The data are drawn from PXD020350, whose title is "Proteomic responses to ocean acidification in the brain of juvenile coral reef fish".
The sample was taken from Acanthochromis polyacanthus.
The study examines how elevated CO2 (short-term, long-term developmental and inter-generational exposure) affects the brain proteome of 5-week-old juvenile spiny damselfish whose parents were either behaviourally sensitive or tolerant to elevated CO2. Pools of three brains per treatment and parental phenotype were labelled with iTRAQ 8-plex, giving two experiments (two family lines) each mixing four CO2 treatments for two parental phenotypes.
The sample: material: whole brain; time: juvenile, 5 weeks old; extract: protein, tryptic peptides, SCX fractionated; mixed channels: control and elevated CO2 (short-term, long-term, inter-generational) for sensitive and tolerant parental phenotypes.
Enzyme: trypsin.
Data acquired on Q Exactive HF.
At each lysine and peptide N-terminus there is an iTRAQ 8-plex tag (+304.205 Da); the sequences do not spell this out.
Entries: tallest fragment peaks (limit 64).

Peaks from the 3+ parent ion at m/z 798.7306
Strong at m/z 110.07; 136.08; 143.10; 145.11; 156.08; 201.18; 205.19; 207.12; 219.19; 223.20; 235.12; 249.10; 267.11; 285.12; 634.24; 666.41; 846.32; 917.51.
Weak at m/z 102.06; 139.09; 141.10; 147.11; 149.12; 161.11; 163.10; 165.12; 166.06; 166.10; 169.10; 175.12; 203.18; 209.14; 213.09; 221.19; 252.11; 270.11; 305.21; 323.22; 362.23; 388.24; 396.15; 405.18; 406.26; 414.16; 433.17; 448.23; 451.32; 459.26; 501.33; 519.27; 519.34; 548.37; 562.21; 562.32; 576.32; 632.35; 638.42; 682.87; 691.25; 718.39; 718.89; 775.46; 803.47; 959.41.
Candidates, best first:
  TLFHNPHVNALPDGYEEH [0.99]
PTMs: only the fixed ones
Chemical formula: C101[13C]7H156N29[15N]O32
Precursor error: -0.3 ppm
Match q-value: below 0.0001
Taxon: Acanthochromis polyacanthus
Measured neutral mass: 2393.170 Da
Order not fixed by the main ion series: P6-H7, V8-N9, P12-D13, G14-Y15
Assignments: imm E = 102.06, imm H = 110.07, imm Y = 136.08, y1 = 156.08, PH-CO internal = 207.12, PD internal = 213.09, PH internal = 235.12, HN internal = 252.11, y2-H2O = 267.11, PDG internal = 270.11, y2 = 285.12, cleaved tag = 305.21, y3-H2O = 396.15, b1 = 406.26, y3 = 414.16, PDGY internal = 433.17, NPHV internal = 448.23, b5++ = 459.26, b2-H2O = 501.33, PHVNA internal = 519.27, b2 = 519.34, PDGYE internal = 562.21, b7++ = 576.32, PHVNAL internal = 632.35, y5 = 634.24, a3 = 638.42, b3 = 666.41, b9++ = 682.87, PDGYEE internal = 691.25, b10++ = 718.39, b10++ isotope = 718.89, b4 = 803.47, y7 = 846.32, b5 = 917.51, y8 = 959.41